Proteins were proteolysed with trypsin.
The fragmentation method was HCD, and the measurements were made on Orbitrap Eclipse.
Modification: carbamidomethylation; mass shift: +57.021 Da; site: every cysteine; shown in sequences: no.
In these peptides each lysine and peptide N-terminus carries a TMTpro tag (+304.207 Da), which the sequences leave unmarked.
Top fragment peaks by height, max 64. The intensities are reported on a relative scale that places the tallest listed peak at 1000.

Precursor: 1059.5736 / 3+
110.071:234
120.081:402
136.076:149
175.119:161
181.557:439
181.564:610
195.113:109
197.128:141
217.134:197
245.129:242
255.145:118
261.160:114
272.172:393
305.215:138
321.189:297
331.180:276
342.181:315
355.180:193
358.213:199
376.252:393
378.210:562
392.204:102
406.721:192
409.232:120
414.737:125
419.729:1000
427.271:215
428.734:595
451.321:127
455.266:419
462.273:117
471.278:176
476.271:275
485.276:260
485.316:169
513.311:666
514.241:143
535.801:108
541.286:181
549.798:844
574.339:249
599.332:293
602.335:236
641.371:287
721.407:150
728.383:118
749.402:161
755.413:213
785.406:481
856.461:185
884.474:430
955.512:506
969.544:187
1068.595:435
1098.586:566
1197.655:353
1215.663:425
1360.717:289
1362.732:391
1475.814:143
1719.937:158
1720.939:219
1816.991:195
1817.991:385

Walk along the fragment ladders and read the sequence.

The neutral mass calculated from the precursor m/z 1059.5736 and charge 3+ is 3175.699 Da.

Stepping through the y ions from the C-terminus, beginning from water plus a proton (19.018):
y1 175.119: +156.101 = R
y2 272.172: +97.053 = P
y3 409.232: +137.060 = H
y 728.383: +319.151 = a gap, perhaps R + Y
y 785.406: +57.023 = G
y 884.474: +99.068 = V
y 955.512: +71.038 = A
y 1068.595: +113.083 = L/I
y 1215.663: +147.068 = F
y 1362.732: +147.069 = F
y 1475.814: +113.082 = L/I
y 1719.937: +244.123 = a gap, perhaps F + P, or L/I + M
y 1816.991: +97.054 = P
What is left from the last y ion to MH+: 1359.72 = an unresolved gap

From the N-terminus, the b series, with one proton (1.007) as its origin:
b1 376.252: +375.245 = A with the terminal +304.21
b2 513.311: +137.059 = H
b3 641.371: +128.060 = Q
b4 755.413: +114.042 = N
b5 856.461: +101.048 = T
b6 969.544: +113.083 = L/I
b7 1098.586: +129.042 = E
b8 1197.655: +99.069 = V
b9 1360.717: +163.062 = Y

Combined: AHQNTLEVYP{244.123}LFFLAVG{319.151}HPR. These steps give only the mass of each gap. L stands for leucine or isoleucine, which have the same mass.

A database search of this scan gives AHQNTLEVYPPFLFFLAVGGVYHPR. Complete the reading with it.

244.123 = PF (calculated 244.121)
319.151 = GVY (calculated 319.153)
Calculated mass 3175.693 Da; observed 3175.699 Da.

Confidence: almost certain
Identified fragments: y1 at 175.12 | y2 at 272.17 | y3 at 409.23 | y6 at 728.38 | y7 at 785.41 | y8 at 884.47 | y9 at 955.51 | y10 at 1068.60 | y11 at 1215.66 | y12 at 1362.73 | y13 at 1475.81 | y15 at 1719.94 | y16 at 1816.99 | b1 at 376.25 | b2 at 513.31 | b3 at 641.37 | b3++ at 321.19 | b4 at 755.41 | b4++ at 378.21 | b5 at 856.46 | b5++ at 428.73 | b6 at 969.54 | b6++ at 485.28 | b7 at 1098.59 | b7++ at 549.80 | b8 at 1197.66 | b8++ at 599.33 | b9 at 1360.72 | y2-NH3 at 255.15 | y3-NH3 at 392.20 | b5-H2O++ at 419.73 | b6-H2O++ at 476.27 | b7-NH3++ at 541.29 | a2 at 485.32 | internal-PP at 195.11 | internal-PF-CO at 217.13 | internal-PF at 245.13 | internal-FL at 261.16 | internal-PPF at 342.18 | internal-PFL at 358.21 | internal-PPFL at 455.27 | internal-PPFLF at 602.34 | internal-PPFLFF at 749.40 | H immonium at 110.07 | F immonium at 120.08 | Y immonium at 136.08 | tag ion at 305.22 | y15 iso1 at 1720.94 | y16 iso1 at 1817.99